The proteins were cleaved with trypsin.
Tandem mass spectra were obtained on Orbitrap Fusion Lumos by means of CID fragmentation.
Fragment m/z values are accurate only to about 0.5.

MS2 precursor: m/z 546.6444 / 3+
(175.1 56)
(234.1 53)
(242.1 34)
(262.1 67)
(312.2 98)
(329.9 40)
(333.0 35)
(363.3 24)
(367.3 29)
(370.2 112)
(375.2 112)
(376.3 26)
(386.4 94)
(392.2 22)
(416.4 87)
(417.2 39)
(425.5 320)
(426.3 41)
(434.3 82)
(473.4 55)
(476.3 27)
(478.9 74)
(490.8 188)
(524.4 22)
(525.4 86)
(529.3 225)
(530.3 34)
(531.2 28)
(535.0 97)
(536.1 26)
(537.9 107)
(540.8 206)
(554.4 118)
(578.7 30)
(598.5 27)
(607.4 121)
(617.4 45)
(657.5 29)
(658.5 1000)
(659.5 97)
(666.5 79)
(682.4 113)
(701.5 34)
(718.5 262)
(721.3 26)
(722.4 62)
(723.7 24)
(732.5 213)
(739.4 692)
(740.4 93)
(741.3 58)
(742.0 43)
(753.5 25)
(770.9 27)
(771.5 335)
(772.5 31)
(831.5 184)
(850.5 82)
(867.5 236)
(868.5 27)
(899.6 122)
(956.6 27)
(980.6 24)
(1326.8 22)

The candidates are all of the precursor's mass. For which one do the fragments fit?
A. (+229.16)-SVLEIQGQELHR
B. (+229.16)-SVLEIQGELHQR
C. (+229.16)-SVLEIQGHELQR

The answer is A.

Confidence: 99%
Peak assignments: y1+ (175.1), y2+ (312.2), y4+ (554.4), y5+ (682.4), y6+ (739.4), y6++ (370.2), y7+ (867.5), y7++ (434.3), y8+ (980.6), y8++ (490.8), b2+ (416.4), b3+ (529.3), b4+ (658.5), b5+ (771.5), b5++ (386.4), b6+ (899.6), b7+ (956.6), b7++ (478.9), b9++ (607.4), b10+ (1326.8), b11++ (732.5), y6-NH3+ (722.4), y7-NH3+ (850.5), b5-H2O+ (753.5), b9-H2O++ (598.5), y3+ or y7-H2O++ (425.5), parent-H2O+++ (540.8), b3+ isotope (530.3), b4+ isotope (659.5), y6+ isotope (740.4), b5+ isotope (772.5), y7+ isotope (868.5)